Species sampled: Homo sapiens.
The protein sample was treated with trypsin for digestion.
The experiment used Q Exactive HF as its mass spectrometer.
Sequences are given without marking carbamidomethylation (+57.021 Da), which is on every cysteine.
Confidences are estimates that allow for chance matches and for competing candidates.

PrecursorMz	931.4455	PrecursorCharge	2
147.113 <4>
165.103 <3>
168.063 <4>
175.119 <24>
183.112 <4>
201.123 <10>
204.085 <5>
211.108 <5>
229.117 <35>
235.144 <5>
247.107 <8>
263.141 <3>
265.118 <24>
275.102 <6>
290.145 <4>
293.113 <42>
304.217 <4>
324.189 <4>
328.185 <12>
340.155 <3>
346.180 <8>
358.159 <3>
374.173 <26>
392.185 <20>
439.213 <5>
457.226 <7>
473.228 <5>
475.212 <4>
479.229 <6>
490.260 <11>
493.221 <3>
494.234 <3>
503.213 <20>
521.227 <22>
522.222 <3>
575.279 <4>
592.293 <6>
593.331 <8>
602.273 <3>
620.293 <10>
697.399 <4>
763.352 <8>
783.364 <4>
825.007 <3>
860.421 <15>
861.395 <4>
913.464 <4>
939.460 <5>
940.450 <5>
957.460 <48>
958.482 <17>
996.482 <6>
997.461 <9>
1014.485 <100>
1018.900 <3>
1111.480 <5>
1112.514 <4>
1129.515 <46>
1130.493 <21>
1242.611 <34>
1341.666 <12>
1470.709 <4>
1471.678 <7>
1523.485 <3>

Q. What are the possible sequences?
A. EYVEVLDGPPGSESLDR
Match probability: 0.99

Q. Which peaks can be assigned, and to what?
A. 175.119: y1, 183.112: int. SL-H2O, 201.123: int. SL, 211.108: int. VE-H2O, 229.117: int. VE, 235.144: int. YV-CO, 263.141: int. YV, 265.118: a2, 275.102: b2-H2O, 290.145: y2, 293.113: b2, 328.185: int. VEV, 374.173: b3-H2O, 392.185: b3, 457.226: int. EVLD, 473.228: y4-NH3, 479.229: y9++, 490.260: y4, 503.213: b4-H2O, 521.227: b4, 602.273: b5-H2O, 620.293: b5, 763.352: y7, 860.421: y8, 939.460: y9-H2O, 940.450: y9-NH3, 957.460: y9, 996.482: y10-H2O, 997.461: y10-NH3, 1014.485: y10, 1111.480: y11-H2O, 1129.515: y11, 1242.611: y12, 1341.666: y13, 1470.709: y14

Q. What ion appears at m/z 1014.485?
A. The signal at m/z 1014.485 is annotated y10: the last 10 residues (GPPGSESLDR), charge 1+.

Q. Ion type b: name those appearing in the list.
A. b2, b3, b4 and b5.